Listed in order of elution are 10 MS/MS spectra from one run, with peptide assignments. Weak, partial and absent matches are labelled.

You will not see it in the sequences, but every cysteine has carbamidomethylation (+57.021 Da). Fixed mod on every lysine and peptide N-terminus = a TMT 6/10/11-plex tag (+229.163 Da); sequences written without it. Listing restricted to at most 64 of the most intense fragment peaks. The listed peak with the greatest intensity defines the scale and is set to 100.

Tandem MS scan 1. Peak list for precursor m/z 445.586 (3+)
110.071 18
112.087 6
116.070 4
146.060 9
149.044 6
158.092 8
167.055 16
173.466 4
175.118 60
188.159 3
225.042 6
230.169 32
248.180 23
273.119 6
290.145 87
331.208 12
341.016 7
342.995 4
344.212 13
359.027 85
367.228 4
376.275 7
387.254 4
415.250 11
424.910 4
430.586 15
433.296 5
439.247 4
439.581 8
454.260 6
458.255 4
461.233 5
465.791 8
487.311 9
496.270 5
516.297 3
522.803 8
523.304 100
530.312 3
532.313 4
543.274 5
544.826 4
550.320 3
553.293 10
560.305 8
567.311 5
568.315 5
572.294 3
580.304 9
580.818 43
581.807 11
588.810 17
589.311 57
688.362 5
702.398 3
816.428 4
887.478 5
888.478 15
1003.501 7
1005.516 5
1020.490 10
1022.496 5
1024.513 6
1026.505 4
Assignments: {"b6++": 523.304, "y2+": 290.145, "y1+": 175.118, "b7++": 580.818, "cleaved tag": 230.169, "b1+": 344.212, "b2+": 415.250, "p-H2O+++": 439.581, "y1-NH3+": 158.092, "b5++": 465.791, "y2-NH3+": 273.119, "immonium R-NH3": 112.087, "y7++": 496.270, "a2+": 387.254, "b3+": 516.297, "internal GKD": 530.312}
Best hit: NATGKDDR
P(correct): 0.85

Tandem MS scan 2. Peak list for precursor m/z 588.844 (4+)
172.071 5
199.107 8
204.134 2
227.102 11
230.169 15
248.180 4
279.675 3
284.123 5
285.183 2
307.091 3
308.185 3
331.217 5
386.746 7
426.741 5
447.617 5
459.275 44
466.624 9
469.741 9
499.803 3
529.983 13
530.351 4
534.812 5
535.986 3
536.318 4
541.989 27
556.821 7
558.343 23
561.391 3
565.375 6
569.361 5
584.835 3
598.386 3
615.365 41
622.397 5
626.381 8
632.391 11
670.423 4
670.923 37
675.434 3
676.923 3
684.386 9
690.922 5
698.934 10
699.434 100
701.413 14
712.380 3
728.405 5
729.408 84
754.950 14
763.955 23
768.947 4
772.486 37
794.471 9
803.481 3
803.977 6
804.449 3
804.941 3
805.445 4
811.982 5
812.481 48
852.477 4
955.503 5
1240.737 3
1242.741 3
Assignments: nothing assigned
Best hit: unidentified

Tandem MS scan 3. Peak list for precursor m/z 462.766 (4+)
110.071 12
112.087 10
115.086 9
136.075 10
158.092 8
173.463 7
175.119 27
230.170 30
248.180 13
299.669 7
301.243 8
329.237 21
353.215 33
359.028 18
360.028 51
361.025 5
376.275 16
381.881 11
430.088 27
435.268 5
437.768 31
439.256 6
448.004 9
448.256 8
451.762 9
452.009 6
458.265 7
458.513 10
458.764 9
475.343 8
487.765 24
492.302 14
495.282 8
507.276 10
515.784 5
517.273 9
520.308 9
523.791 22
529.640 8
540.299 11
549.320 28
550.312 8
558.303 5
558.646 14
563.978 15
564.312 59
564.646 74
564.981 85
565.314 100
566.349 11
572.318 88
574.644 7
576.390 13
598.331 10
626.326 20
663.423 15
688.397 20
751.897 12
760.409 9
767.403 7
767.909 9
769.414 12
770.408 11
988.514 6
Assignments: {"y9++": 572.318, "b4++": 353.215, "y6++": 437.768, "cleaved tag": 230.170, "b3+": 549.320, "y1+": 175.119, "b7++": 487.765, "y8++": 523.791, "b1+": 329.237, "b4-NH3+": 688.397, "b2+": 492.302, "b12+++": 558.646, "y12-NH3++": 751.897, "y9+++": 381.881, "immonium R-NH3": 112.087, "p-NH3++++": 458.513, "immonium Y": 136.075, "y12+++": 507.276, "y5+": 517.273, "y12++": 760.409, "p-NH3++++ 13C": 458.764, "a1+": 301.243, "b11+++": 529.640, "y7++": 495.282, "y1-NH3+": 158.092, "p-H2O++++": 458.265}
Best hit: VYGRPGDKGPTSR
P(correct): 0.99

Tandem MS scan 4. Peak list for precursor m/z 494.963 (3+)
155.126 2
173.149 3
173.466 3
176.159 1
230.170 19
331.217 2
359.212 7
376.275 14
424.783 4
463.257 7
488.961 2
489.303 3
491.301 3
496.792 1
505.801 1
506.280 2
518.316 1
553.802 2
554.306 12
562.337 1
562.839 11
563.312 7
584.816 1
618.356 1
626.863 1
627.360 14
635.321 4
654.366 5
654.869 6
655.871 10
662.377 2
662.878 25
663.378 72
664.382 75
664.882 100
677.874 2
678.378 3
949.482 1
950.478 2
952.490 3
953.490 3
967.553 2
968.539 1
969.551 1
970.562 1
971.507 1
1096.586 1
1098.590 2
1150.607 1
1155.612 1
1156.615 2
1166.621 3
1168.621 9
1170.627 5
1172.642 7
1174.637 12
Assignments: nothing assigned
Best hit: no confident match

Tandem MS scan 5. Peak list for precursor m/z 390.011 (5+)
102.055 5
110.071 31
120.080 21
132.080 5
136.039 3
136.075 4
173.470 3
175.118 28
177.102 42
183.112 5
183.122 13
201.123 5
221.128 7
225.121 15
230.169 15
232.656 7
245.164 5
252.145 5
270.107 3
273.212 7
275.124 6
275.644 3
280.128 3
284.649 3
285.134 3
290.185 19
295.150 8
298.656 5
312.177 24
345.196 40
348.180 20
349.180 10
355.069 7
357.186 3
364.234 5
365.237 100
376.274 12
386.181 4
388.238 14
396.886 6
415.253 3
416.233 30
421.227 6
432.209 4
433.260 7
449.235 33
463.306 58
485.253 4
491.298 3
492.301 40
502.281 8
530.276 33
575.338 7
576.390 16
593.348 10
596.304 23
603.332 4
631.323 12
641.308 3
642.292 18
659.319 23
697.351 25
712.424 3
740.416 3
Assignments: nothing assigned
Best hit: unknown

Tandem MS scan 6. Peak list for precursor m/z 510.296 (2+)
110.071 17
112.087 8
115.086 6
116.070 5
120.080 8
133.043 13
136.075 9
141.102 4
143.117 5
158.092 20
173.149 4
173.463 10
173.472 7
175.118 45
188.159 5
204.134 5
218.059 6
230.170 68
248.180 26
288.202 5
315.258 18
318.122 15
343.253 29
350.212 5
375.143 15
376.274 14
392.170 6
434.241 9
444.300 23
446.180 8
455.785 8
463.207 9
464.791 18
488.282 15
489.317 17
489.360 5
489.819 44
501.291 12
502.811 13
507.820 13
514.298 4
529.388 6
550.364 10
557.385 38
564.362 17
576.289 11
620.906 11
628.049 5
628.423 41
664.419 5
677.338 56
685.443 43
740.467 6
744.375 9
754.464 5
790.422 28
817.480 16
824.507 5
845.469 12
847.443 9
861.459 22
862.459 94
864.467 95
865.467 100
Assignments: {"cleaved tag": 230.170, "y6+": 677.338, "y1+": 175.118, "b5+": 685.443, "b4+": 628.423, "b3+": 557.385, "b1+": 343.253, "b2+": 444.300, "y1-NH3+": 158.092, "a1+": 315.258, "a6+": 817.480, "y2-NH3+": 318.122, "y3-NH3+": 375.143, "immonium C(cam)": 133.043, "p-H2O++": 501.291, "b6+": 845.469, "y5+": 576.289, "y4+": 463.207, "y4-NH3+": 446.180, "immonium R-NH3": 112.087, "a3+": 529.388, "y3+": 392.170}
Best hit: LTLAGCR
P(correct): 0.90

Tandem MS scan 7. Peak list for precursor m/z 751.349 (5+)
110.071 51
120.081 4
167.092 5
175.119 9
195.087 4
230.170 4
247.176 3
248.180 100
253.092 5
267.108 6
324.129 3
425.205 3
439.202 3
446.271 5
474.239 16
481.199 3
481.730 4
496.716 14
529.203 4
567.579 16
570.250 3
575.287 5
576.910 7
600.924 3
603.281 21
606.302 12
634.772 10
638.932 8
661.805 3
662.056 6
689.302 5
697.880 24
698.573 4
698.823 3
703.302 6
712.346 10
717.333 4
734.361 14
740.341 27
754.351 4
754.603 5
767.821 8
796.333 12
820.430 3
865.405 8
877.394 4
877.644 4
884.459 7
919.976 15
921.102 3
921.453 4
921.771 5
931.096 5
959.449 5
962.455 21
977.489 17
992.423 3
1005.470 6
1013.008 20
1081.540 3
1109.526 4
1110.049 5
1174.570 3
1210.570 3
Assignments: nothing assigned
Best hit: unidentified

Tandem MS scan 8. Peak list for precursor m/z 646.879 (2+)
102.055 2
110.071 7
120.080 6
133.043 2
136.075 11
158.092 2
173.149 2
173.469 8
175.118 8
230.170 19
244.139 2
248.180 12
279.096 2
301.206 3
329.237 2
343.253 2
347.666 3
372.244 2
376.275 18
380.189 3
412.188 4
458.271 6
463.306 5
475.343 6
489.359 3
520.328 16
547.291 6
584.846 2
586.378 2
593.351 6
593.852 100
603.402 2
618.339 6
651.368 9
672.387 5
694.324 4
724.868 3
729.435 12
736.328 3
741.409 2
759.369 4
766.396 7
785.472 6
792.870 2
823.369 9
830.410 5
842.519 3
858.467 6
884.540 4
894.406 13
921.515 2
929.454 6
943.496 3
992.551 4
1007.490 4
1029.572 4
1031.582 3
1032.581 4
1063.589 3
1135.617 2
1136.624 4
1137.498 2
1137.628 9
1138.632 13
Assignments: {"cleaved tag": 230.170, "y1+": 175.118, "b7+": 785.472, "immonium F": 120.080, "b6+": 672.387, "y10+": 992.551, "b8+": 884.540, "b1+": 301.206, "y1-NH3+": 158.092, "y9+": 921.515, "y2-H2O+": 244.139, "b2+": 372.244}
Best hit: AAATGALVFSR
P(correct): 0.90

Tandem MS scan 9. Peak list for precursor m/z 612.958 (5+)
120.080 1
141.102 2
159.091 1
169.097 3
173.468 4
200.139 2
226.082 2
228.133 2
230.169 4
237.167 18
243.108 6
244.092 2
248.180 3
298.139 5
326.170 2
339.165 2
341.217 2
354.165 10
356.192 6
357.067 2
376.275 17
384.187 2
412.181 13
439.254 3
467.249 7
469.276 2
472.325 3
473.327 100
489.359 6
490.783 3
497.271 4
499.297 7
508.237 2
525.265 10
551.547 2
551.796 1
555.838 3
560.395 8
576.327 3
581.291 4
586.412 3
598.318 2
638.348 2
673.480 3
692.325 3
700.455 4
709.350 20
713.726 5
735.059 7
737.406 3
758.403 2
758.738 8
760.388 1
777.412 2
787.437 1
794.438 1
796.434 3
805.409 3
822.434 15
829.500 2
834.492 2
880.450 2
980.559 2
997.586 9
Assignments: nothing assigned
Best hit: unknown

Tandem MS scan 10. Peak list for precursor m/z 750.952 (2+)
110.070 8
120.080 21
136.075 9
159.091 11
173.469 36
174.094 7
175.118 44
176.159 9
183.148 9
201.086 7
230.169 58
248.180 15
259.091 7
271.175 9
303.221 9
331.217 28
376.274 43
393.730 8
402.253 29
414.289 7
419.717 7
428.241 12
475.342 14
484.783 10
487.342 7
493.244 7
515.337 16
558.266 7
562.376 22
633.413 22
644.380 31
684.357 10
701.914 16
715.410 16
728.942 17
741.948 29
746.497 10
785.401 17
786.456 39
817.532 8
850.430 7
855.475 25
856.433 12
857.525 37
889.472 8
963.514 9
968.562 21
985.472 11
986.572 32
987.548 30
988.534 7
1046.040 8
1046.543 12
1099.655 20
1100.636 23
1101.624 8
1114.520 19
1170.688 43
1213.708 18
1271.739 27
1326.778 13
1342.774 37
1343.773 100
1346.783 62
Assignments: {"cleaved tag": 230.169, "y1+": 175.118, "b10+": 1170.688, "b6+": 786.456, "y8+": 857.525, "y9+": 986.572, "b4+": 644.380, "y3+": 402.253, "p-H2O++": 741.948, "y2+": 331.217, "y9-H2O+": 968.562, "b9+": 1099.655, "b3+": 515.337, "b5+": 715.410, "b11+": 1326.778, "y9-H2O++": 484.783, "a3+": 487.342}
Best hit: SVVEAALLSARR
P(correct): 0.50

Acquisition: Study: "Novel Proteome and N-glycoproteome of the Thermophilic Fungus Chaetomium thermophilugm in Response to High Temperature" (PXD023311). The specimen is from Thermochaetoides thermophila. The sample: strain: CGMCC 3.17990; material: mycelium; medium: CCM medium; time: 3 days growth; temperature: 30, 50 and 55 °C mixed in one TMT set; fraction: 12. The enzyme used for digestion was trypsin. Precursors were fragmented using HCD; instrument: Q Exactive Plus.